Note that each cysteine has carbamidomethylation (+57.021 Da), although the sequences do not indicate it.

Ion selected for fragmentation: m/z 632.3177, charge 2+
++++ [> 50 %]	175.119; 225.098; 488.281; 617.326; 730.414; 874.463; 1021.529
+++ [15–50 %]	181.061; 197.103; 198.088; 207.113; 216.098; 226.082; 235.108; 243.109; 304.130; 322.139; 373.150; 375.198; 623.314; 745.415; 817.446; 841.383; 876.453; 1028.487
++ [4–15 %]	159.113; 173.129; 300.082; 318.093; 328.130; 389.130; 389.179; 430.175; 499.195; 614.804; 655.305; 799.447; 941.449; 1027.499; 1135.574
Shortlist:
1. QNFGSLEIAER | near certain, 99%
Mods: none
Molecular formula: C54H86N16O19
Intensity explained: 60%
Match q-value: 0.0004
Order not shown by the fragments: A9-E10
Peaks accounted for: 175.119 (y1), 375.198 (y3), 488.281 (y4), 617.326 (y5), 730.414 (y6), 817.446 (y7), 874.463 (y8), 1021.529 (y9), 1135.574 (y10), 243.109 (b2), 225.098 (b2-H2O), 226.082 (b2-NH3), 373.150 (b3-NH3), 430.175 (b4-NH3), 623.314 (prec-H2O++)

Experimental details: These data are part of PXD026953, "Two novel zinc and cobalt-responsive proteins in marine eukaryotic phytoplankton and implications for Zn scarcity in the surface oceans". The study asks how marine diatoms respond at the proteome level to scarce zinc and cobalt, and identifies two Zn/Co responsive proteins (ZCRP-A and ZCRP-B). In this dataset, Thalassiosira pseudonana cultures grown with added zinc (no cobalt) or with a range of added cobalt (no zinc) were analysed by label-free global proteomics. Experimental condition: organism: Thalassiosira pseudonana; strain: CCMP1335; material: whole cells; treatment: cobalt added (no zinc); time: log phase; medium: EDTA-buffered trace metal seawater medium. Digestion of the proteins employed trypsin. The data come from Q Exactive.